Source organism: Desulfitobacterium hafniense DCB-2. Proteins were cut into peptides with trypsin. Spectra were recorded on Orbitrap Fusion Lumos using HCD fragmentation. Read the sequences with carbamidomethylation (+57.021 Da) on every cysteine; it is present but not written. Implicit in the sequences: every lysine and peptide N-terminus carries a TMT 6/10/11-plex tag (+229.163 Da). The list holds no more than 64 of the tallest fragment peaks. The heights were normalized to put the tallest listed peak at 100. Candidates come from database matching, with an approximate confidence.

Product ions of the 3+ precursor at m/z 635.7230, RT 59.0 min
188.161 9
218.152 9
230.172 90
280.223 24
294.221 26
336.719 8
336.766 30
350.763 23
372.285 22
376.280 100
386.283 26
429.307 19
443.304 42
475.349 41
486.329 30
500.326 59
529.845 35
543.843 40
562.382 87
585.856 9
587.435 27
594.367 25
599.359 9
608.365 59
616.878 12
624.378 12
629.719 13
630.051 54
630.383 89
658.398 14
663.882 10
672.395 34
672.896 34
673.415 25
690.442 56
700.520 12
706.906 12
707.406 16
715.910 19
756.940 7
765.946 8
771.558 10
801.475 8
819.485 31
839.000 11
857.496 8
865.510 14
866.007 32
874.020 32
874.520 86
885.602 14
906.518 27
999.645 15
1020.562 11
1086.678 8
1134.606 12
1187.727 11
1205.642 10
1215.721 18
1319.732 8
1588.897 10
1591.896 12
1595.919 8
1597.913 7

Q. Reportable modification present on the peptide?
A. None to report.

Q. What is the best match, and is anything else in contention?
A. KLANNSEQSVK 99%

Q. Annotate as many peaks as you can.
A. 230.172 cleaved tag, 294.221 b1²⁺, 336.719 y4-H2O²⁺, 350.763 b2²⁺, 376.280 y1, 386.283 b3²⁺, 443.304 b4²⁺, 475.349 y2, 500.326 b5²⁺, 543.843 b6²⁺, 562.382 y3, 587.435 b1, 599.359 b7-H2O²⁺, 608.365 b7²⁺, 629.719 precursor-H2O³⁺, 630.051 precursor-NH3³⁺, 630.383 precursor-NH3³⁺ iso1, 663.882 b8-NH3²⁺, 672.395 b8²⁺, 672.896 b8²⁺ iso1, 673.415 y4-NH3, 690.442 y4, 700.520 b2, 706.906 b9-H2O²⁺, 707.406 b9-H2O²⁺ iso1, 715.910 b9²⁺, 771.558 b3, 801.475 y5-H2O, 819.485 y5, 885.602 b4, 906.518 y6, 999.645 b5, 1020.562 y7, 1086.678 b6, 1134.606 y8, 1187.727 a7, 1205.642 y9, 1215.721 b7

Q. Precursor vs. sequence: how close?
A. +9.0 ppm, based on a calculated m/z of 635.7173.